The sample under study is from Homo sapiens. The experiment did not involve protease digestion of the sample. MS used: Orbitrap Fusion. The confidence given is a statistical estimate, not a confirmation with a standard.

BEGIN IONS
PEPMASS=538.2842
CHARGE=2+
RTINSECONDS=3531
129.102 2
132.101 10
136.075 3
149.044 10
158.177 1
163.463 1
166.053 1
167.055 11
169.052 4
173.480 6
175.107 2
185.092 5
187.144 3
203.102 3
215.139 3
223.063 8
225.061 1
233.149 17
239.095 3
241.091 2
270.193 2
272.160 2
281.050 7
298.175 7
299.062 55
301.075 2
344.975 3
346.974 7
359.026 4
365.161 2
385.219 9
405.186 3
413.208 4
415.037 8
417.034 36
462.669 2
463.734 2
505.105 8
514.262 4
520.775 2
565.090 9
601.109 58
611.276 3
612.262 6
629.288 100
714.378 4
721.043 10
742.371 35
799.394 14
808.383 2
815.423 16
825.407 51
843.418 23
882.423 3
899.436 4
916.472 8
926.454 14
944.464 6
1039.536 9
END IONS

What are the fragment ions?
y(1) +L = 132.101; y(2) +T = 233.149; b(2) +RL = 270.193; b(3) +D = 385.219; b(4) +E = 514.262; b(5) +D = 629.288; b(6) +L = 742.371; b(7) +T = 843.418; b(8) +T = 944.464; y(2)-H2O = 215.139; b(5)-H2O = 611.276; b(5)-NH3 = 612.262; b(7)-H2O = 825.407; b(7)-H2O^2 = 413.208; b(8)-H2O = 926.454; b(8)-H2O^2 = 463.734; a(6) = 714.378; a(7) = 815.423; a(8) = 916.472; internal TT-CO = 175.107; internal TT-H2O = 185.092; internal TT = 203.102

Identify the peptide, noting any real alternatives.
RLDEDLTTL - high

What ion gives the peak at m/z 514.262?
The signal at m/z 514.262 is annotated b(4): the first 4 residues (RLDE), charge 1+.

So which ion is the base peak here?
At m/z 629.288 the ion is b(5), which denotes the first 5 residues (RLDED), charge 1+.

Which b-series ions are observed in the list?
b2, b3, b4, b5, b6, b7 and b8.